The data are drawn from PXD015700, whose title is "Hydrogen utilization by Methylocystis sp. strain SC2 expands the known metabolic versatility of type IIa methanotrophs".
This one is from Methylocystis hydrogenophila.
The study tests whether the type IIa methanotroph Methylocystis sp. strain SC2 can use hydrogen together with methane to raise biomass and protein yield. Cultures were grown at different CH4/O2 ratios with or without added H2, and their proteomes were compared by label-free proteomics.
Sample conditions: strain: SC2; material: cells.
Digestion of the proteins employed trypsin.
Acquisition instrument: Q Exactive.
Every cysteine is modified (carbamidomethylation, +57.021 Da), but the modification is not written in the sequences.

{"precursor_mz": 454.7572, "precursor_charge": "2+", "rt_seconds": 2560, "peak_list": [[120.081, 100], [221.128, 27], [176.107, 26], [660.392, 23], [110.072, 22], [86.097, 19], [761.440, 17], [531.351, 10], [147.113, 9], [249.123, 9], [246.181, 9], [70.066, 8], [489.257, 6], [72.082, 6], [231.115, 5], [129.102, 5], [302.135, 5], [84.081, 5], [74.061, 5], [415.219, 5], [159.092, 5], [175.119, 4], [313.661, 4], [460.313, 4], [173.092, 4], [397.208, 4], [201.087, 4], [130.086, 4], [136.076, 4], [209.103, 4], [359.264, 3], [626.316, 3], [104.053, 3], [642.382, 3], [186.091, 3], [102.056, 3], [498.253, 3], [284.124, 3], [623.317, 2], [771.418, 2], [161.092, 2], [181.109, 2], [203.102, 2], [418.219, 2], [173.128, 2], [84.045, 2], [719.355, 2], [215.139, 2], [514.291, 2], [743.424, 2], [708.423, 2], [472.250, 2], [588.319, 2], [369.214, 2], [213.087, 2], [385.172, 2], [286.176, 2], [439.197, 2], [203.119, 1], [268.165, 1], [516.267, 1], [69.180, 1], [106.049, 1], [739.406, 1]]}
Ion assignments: 147.113 (y1) | 246.181 (y2) | 359.264 (y3) | 460.313 (y4) | 531.351 (y5) | 660.392 (y6) | 761.440 (y7) | 249.123 (b2) | 129.102 (y1-H2O) | 130.086 (y1-NH3) | 642.382 (y6-H2O) | 743.424 (y7-H2O) | 231.115 (b2-H2O) | 221.128 (a2) | 173.092 (internal-AT) | 201.087 (internal-EA) | 215.139 (internal-TL) | 268.165 (internal-ATL-H2O) | 284.124 (internal-TEA-H2O) | 286.176 (internal-ATL) | 302.135 (internal-TEA) | 415.219 (internal-EATL) | 72.082 (imm. V) | 74.061 (imm. T) | 84.045 (imm. E-H2O) | 84.081 (imm. K-NH3) | 86.097 (imm. L/I) | 102.056 (imm. E) | 120.081 (imm. F)
What it could be:
- FTEATLVK (prob. 99%)
Elemental formula: C42H69N9O13
Theoretical neutral mass: 907.5015 Da
Cleavages seen: 7 of 7
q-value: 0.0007
Order not fixed by the main ion series: none
Probable second peptide in the scan: HAETLALHAGWR, 3+, precursor 454.57. Ions: 175.119 (y1) | 209.103 (b2) | 418.219 (y3) | 439.197 (b4) | 489.257 (y4) | 623.317 (b6) | 626.316 (y5)